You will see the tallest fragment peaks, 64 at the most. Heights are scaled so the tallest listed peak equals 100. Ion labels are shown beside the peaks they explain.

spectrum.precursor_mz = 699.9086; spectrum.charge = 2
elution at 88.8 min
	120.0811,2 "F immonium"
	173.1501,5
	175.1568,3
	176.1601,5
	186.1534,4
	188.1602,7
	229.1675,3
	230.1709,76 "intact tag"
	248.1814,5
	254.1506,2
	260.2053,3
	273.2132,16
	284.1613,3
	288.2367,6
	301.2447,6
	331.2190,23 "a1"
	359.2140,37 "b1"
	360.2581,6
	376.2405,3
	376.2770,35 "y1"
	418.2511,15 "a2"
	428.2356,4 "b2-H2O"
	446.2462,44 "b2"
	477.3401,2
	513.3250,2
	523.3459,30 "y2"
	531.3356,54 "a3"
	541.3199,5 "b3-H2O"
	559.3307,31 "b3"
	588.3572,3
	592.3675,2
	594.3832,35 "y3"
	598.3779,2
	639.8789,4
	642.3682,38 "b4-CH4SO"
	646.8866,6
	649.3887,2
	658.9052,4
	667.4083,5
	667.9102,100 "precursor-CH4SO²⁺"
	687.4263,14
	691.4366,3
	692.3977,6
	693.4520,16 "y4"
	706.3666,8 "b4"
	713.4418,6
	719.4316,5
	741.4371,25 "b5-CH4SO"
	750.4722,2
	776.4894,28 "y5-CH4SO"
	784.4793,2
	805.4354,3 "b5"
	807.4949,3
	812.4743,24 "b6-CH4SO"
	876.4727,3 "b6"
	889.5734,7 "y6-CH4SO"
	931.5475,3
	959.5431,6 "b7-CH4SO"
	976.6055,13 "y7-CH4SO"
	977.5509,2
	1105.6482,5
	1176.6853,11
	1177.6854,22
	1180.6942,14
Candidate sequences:
  [TMT6plex]-ESIM[Oxidation]VAFK[TMT6plex]: 0.99
Molecular formula: C58[13C]8H109N11[15N]2O17S
Monoisotopic mass: 1397.7994 Da
Precursor mass error: +2.3 ppm
Bond coverage: 7 of 7
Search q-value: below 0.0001
Observed mass: 1397.803 Da
Order not shown by the fragments: none

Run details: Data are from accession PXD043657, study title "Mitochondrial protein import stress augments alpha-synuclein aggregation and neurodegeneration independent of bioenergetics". Species: Mus musculus. Recorded for this sample: material: spinal cord, Triton X-100 insoluble fraction; extract: 0.5% Triton X-100 insoluble fraction. Enzyme: trypsin. The instrument in this experiment was Orbitrap Fusion Lumos.